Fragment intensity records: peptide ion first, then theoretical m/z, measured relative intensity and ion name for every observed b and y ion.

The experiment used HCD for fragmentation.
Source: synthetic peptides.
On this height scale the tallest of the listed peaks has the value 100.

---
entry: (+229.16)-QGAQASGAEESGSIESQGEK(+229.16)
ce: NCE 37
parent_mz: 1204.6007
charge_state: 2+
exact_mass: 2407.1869
ms2:
  358.2288: 68  # b(1)
  376.2757: 81  # y(1)
  415.2502: 33  # b(2)
  486.2874: 62  # b(3)
  505.3183: 21  # y(2)
  562.3398: 84  # y(3)
  614.3459: 100  # b(4)
  685.3831: 61  # b(5)
  690.3984: 24  # y(4)
  772.4151: 43  # b(6)
  777.4304: 83  # y(5)
  829.4365: 25  # b(7)
  900.4736: 27  # b(8)
  906.4730: 37  # y(6)
  1019.5571: 12  # y(7)
  1029.5162: 29  # b(9)
  1106.5891: 9  # y(8)
  1158.5588: 21  # b(10)
  1163.6106: 20  # y(9)
  1245.5908: 6  # b(11)
  1250.6426: 26  # y(10)
  1379.6852: 10  # y(11)
  1389.6444: 11  # b(13)
  1508.7278: 6  # y(12)
  1631.7710: 6  # b(15)
  1636.7864: 5  # y(14)

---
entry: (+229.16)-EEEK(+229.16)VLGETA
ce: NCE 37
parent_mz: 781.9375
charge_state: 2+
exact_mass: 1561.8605
ms2:
  191.1026: 10  # y(2)
  320.1452: 2  # y(3)
  359.2128: 19  # b(1)
  473.7922: 8  # y(7)++
  488.2554: 19  # b(2)
  490.2508: 2  # y(5)
  537.3158: 67  # b(5)++
  593.8578: 59  # b(6)++
  617.2980: 19  # b(3)
  622.3685: 37  # b(7)++
  686.8898: 100  # b(8)++
  737.4137: 24  # b(9)++
  946.5771: 12  # y(7)
  974.5559: 6  # b(4)
  1073.6243: 5  # b(5)
  1075.6196: 6  # y(8)
  1204.6622: 8  # y(9)

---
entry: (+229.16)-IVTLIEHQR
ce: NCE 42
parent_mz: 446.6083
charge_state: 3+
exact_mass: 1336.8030
ms2:
  175.1190: 37  # y(1)
  220.6219: 16  # y(3)++
  303.1775: 25  # y(2)
  341.6852: 1  # y(5)++
  343.2543: 75  # b(1)
  440.2365: 49  # y(3)
  442.3227: 82  # b(2)
  543.3704: 100  # b(3)
  569.2791: 52  # y(4)
  656.4544: 21  # b(4)
  682.3631: 22  # y(5)
  769.5385: 2  # b(5)
  795.4471: 4  # y(6)
  896.4948: 1  # y(7)

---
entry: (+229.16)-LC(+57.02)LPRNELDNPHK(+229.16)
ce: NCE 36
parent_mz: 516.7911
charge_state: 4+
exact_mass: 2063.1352
ms2:
  257.1710: 58  # y(2)++
  305.6974: 57  # y(3)++
  343.2543: 5  # b(1)
  362.7188: 4  # y(4)++
  376.2757: 76  # y(1)
  420.2323: 1  # y(5)++
  435.2651: 5  # b(5)++
  476.7743: 2  # y(6)++
  492.2865: 3  # b(6)++
  503.2849: 15  # b(2)
  513.3347: 42  # y(2)
  556.8078: 23  # b(7)++
  563.6295: 2  # b(12)+++
  610.3874: 11  # y(3)
  613.3499: 10  # b(8)++
  616.3690: 11  # b(3)
  670.8633: 92  # b(9)++
  724.8940: 2  # y(10)++
  727.8848: 100  # b(10)++
  776.4112: 2  # b(11)++
  861.4514: 1  # y(12)++

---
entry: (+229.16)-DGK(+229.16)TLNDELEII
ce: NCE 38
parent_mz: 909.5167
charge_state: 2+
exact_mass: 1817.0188
ms2:
  132.1019: 2  # y(1)
  245.1860: 4  # y(2)
  345.1971: 15  # b(1)
  487.3126: 5  # y(4)
  544.3292: 10  # b(6)++
  601.8427: 93  # b(7)++
  666.3640: 100  # b(8)++
  708.9110: 18  # y(10)++
  722.9060: 51  # b(9)++
  759.4765: 2  # b(3)
  787.4273: 89  # b(10)++
  843.9694: 7  # b(11)++
  860.5242: 2  # b(4)
  973.6083: 1  # b(5)
  1087.6511: 2  # b(6)
  1202.6781: 4  # b(7)
  1331.7207: 3  # b(8)
  1444.8048: 1  # b(9)
  1573.8474: 2  # b(10)

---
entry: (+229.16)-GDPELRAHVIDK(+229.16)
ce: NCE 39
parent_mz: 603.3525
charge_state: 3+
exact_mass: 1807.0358
ms2:
  287.1917: 11  # b(1)
  376.2757: 45  # y(1)
  402.2186: 100  # b(2)
  449.2532: 5  # b(6)++
  491.3027: 16  # y(2)
  499.2714: 7  # b(3)
  553.3012: 6  # b(8)++
  590.8718: 11  # y(8)++
  602.8354: 3  # b(9)++
  604.3867: 26  # y(3)
  628.3140: 34  # b(4)
  659.3774: 8  # b(10)++
  703.4551: 14  # y(4)
  703.9195: 19  # y(10)++
  716.8909: 4  # b(11)++
  741.3980: 8  # b(5)
  761.4330: 1  # y(11)++
  840.5141: 5  # y(5)
  911.5512: 4  # y(6)

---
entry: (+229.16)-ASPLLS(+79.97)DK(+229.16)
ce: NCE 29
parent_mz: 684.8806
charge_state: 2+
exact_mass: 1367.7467
ms2:
  301.2073: 45  # b(1)
  376.2757: 100  # y(1)
  388.2393: 72  # b(2)
  491.3027: 29  # y(2)
  534.7806: 2  # y(7)++
  598.3762: 16  # b(4)
  658.3010: 5  # y(3)
  711.4603: 13  # b(5)
  981.5219: 7  # y(6)
  993.4855: 6  # b(7)
  1068.5540: 3  # y(7)

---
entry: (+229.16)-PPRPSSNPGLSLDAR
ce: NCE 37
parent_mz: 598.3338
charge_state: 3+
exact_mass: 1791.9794
ms2:
  175.1190: 23  # y(1)
  246.1561: 100  # y(2)
  290.6920: 4  # b(3)++
  361.1830: 2  # y(3)
  414.7323: 5  # y(8)++
  426.2505: 2  # b(6)++
  474.2671: 2  # y(4)
  483.2719: 10  # b(7)++
  531.7983: 2  # b(8)++
  560.3090: 15  # b(9)++
  561.2991: 9  # y(5)
  616.8511: 11  # b(10)++
  660.3671: 15  # b(11)++
  674.3832: 4  # y(6)
  716.9091: 4  # b(12)++
  731.4046: 7  # y(7)
  733.8892: 3  # y(14)++
  774.4226: 77  # b(13)++
  809.9412: 10  # b(14)++
  828.4574: 14  # y(8)
  851.4937: 1  # b(6)
  942.5003: 2  # y(9)
  965.5366: 6  # b(7)
  1119.6108: 3  # b(9)
  1213.6172: 6  # y(12)
  1232.6949: 1  # b(10)

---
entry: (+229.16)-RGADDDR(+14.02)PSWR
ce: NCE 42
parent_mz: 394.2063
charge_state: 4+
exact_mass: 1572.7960
ms2:
  175.1190: 81  # y(1)
  193.6393: 13  # b(1)++
  222.1500: 6  # b(2)++
  257.6686: 5  # b(3)++
  273.1452: 15  # y(4)++
  315.1821: 68  # b(4)++
  343.8474: 6  # b(7)+++
  358.2036: 45  # y(5)++
  361.1983: 18  # y(2)
  372.6955: 60  # b(5)++
  376.1983: 7  # b(8)+++
  415.7170: 48  # y(6)++
  430.2090: 41  # b(6)++
  448.2303: 55  # y(3)
  473.2305: 21  # y(7)++
  515.2674: 7  # b(7)++
  530.7440: 8  # y(8)++
  545.2831: 100  # y(4)
  594.7733: 6  # y(10)++
  744.3838: 5  # b(5)
  859.4107: 5  # b(6)

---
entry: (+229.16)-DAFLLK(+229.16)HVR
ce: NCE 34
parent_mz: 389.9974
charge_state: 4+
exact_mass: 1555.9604
ms2:
  175.1190: 19  # y(1)
  206.1268: 12  # y(3)++
  256.8396: 3  # y(4)+++
  274.1874: 9  # y(2)
  294.5343: 4  # y(5)+++
  332.2289: 2  # y(6)+++
  345.1971: 23  # b(1)
  384.7557: 62  # y(4)++
  411.2463: 20  # y(3)
  416.2343: 73  # b(2)
  441.2978: 100  # y(5)++
  497.8398: 48  # y(6)++
  563.3027: 62  # b(3)
  571.3740: 4  # y(7)++
  573.8680: 7  # b(6)++
  606.8926: 1  # y(8)++
  676.3867: 17  # b(4)